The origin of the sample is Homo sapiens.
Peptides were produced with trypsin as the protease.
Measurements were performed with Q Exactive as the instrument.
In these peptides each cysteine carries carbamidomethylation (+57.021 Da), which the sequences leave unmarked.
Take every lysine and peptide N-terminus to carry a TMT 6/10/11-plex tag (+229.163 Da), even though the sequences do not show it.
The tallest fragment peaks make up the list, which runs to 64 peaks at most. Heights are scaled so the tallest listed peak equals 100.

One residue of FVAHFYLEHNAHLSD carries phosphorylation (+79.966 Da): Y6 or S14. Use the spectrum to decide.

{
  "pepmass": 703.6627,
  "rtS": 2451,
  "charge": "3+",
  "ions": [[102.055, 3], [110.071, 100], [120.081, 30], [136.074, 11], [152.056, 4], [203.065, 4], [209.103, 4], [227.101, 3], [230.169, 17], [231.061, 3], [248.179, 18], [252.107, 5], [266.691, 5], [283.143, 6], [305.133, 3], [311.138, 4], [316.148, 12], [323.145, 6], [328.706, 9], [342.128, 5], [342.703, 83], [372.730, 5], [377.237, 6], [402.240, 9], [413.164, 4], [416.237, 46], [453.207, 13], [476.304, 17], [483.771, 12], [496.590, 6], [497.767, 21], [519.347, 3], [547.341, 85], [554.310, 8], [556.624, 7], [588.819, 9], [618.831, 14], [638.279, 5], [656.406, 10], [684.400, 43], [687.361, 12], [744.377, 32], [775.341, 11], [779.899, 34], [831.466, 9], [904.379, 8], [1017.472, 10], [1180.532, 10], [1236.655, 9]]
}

The location is S14: FVAHFYLEHNAHLS[Phospho]D. b6++ at 497.767, b10++ at 744.377 and b11++ at 779.899 can be explained by S14 but not by Y6.

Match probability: 99%
Ion assignments:
immonium E: 102.06
immonium H: 110.07
immonium F: 120.08
immonium Y: 136.07
y2-H3PO4: 203.07
internal-AH: 209.10
whole tag: 230.17
internal-HN: 252.11
internal-FY-CO: 283.14
internal-FY: 311.14
y3-H3PO4: 316.15
internal-HNA: 323.15
b4++: 342.70
b1: 377.24
b5++: 416.24
y4-H3PO4: 453.21
b2: 476.30
b6++: 497.77
a3: 519.35
b3: 547.34
b7++: 554.31
b8++: 618.83
a4: 656.41
b4: 684.40
b9++: 687.36
b10++: 744.38
y7-H3PO4: 775.34
b11++: 779.90
b5: 831.47
y8-H3PO4: 904.38
y9-H3PO4: 1017.47
y10-H3PO4: 1180.53
b8: 1236.66